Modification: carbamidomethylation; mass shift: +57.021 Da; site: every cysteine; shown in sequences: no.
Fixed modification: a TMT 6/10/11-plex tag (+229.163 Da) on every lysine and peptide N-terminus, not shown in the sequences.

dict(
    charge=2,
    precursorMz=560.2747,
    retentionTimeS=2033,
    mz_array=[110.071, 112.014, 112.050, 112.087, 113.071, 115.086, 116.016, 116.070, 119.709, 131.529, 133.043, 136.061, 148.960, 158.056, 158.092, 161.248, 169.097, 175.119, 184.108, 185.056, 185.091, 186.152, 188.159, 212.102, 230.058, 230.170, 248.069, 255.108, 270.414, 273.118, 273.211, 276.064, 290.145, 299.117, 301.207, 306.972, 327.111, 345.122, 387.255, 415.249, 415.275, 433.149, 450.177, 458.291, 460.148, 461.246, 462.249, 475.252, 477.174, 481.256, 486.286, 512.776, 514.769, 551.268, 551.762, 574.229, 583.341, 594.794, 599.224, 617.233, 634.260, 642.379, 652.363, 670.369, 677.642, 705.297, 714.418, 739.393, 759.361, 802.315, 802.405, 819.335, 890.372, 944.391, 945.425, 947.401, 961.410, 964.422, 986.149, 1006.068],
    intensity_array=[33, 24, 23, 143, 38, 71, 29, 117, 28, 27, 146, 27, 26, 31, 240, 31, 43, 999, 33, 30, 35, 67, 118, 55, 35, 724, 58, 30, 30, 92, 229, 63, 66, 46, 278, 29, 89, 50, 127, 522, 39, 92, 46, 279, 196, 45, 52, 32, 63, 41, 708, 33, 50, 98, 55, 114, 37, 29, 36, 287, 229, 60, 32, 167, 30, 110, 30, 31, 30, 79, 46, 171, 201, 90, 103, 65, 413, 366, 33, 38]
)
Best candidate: ANAPSCDR 0.99
Modifications: only the fixed ones
Elemental formula: C41[13C]4H75N14[15N]O16S
Mass error: +0.6 ppm
Bonds covered: 7 of 7
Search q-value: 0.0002
Protein: Unconventional myosin-XVIIIa (MYO18A, Q92614)
Taxon: Homo sapiens
Residues the ladder does not order: none
Assigned peaks: y1 at 175.119, whole tag at 230.170, b3 at 486.286, b2 at 415.249, y5-NH3 at 617.233, a3 at 458.291, b1 at 301.207, y1-NH3 at 158.092, a1 at 273.211, y5 at 634.260, internal-PSCD at 460.148, y7 at 819.335, b5 at 670.369, C(cam) immonium at 133.043, R-NH3 immonium at 112.087, a2 at 387.255, y6 at 705.297, b7 at 945.425, p-H2O^2+ at 551.268, y3-NH3 at 433.149, y2-NH3 at 273.118, internal-PSC-H2O at 327.111, y7-NH3 at 802.315, y2 at 290.145, internal-CD at 276.064, a5 at 642.379, internal-SC at 248.069, p-NH3^2+ at 551.762, internal-PSC at 345.122, y3 at 450.177, internal-AP at 169.097, b4 at 583.341, internal-PS at 185.091, internal-SC-H2O at 230.058, b5-H2O at 652.363

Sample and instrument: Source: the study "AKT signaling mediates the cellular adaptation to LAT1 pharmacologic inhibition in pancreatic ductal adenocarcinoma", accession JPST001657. Source species: Homo sapiens. Experimental condition: strain: MIA PaCa-2; material: cells. The enzyme used for digestion was trypsin. What were the spectra measured on? Q Exactive.